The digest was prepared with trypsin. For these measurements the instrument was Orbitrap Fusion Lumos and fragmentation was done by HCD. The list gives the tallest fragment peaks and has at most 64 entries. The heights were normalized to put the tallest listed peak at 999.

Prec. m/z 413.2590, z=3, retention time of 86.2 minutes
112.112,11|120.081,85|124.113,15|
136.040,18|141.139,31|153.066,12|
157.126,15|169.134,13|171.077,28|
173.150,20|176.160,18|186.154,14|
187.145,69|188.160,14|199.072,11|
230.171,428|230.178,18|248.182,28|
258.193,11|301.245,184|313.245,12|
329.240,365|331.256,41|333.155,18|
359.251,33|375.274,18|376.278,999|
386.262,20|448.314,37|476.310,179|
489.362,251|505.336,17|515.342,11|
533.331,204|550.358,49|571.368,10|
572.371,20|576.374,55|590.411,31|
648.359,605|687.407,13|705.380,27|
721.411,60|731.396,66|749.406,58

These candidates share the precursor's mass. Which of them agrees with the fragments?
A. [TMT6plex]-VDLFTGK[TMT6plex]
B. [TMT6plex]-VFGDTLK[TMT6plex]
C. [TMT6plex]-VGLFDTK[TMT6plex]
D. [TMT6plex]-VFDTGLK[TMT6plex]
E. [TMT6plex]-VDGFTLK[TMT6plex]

Pick B, [TMT6plex]-VFGDTLK[TMT6plex].

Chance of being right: 98%
Interpreted peaks:
120.081,imm(F)
230.171,whole tag
301.245,a1
329.240,b1
359.251,y1-NH3
376.278,y1
448.314,a2
476.310,b2
489.362,y2
505.336,a3
533.331,b3
590.411,y3
648.359,b4
721.411,a5
731.396,b5-H2O
749.406,b5